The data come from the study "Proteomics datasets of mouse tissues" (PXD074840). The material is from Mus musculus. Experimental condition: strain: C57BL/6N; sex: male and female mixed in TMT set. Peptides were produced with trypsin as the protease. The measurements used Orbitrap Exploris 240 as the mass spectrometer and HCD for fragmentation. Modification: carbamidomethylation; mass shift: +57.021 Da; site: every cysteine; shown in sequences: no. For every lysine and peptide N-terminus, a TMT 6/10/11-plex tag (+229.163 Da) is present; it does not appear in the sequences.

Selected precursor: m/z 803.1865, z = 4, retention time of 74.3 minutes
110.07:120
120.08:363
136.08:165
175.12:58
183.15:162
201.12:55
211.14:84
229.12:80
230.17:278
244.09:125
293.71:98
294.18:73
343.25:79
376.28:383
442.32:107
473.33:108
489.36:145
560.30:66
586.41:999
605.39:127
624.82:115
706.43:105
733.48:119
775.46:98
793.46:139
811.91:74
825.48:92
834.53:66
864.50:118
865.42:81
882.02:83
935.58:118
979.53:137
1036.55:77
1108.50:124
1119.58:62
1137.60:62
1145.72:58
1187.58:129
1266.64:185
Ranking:
1) IVYTSADGTEINEVEVDPITTFPLK	99%
Mods: only the fixed ones
Elemental formula: C140[13C]8H235N29[15N]2O47
Monoisotopic mass: 3208.7161 Da
Precursor error: +0.3 ppm
Intensity explained: 80%
Bonds covered: 17 of 24
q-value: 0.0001
Protein: Collagen alpha-1(XIV) chain (Col14a1, Q80X19)
Location: 568-592
Neutral mass: 3208.717 Da
Order not shown by the fragments: I11-D17, P18-I19
Matched peaks:
376.28: y1+
489.36: y2+
586.41: y3+
293.71: y3++
733.48: y4+
834.53: y5+
935.58: y6+
1145.72: y8+
343.25: b1+
442.32: b2+
605.39: b3+
706.43: b4+
793.46: b5+
864.50: b6+
979.53: b7+
1036.55: b8+
1137.60: b9+
1266.64: b10+
775.46: b5-H2O+
1119.58: b9-H2O+
183.15: PI-CO internal
201.12: EV-CO internal
211.14: PI internal
229.12: EV internal
244.09: NE internal
120.08: immonium F
136.08: immonium Y
230.17: intact tag